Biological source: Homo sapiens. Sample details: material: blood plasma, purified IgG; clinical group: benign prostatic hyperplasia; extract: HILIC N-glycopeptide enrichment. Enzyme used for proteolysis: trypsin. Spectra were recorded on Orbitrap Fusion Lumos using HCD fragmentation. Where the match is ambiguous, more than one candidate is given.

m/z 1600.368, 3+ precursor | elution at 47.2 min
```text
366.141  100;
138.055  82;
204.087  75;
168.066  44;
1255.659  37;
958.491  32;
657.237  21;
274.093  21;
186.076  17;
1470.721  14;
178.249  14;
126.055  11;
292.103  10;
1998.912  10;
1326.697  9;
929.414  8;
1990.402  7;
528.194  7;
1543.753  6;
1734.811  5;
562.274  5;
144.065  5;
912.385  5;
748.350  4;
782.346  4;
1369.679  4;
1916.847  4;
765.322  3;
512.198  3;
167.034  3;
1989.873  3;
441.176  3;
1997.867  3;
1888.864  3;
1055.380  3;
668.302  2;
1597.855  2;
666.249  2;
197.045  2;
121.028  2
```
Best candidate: NPNNDQVFPN(HexNAc4Hex5Fuc1NeuAc1)GTLAPSIPIWGGSWR selected as M+2 - 0.90
Modifications: an N-glycan of composition HexNAc4Hex5Fuc1NeuAc1 on N10
Formula: C203H310N40O93
Protein: IgGFc-binding protein (FCGBP, Q9Y6R7)
Protein's organism: Homo sapiens
Precursor neutral mass: 4798.082 Da (M+2 peak)
What each peak is:
oxonium HexNAc fragment 138.055
oxonium HexNAc fragment 144.065
oxonium HexNAc-2H2O 168.066
oxonium HexNAc-H2O 186.076
oxonium HexNAc 204.087
oxonium NeuAc-H2O 274.093
oxonium NeuAc 292.103
oxonium HexHexNAc 366.141
PNND internal 441.176
oxonium HexHexNAcFuc 512.198
oxonium Hex2HexNAc 528.194
y5 562.274
oxonium HexHexNAcNeuAc 657.237
b6-NH3 666.249
PNNDQV internal 668.302
y6 748.350
b7-NH3 765.322
b7 782.346
b8-NH3 912.385
b8 929.414
y8 958.491
y11 1255.659
y12 1326.697
Y1++ 1470.721
Y1+Fuc++ 1543.753
y15 1597.855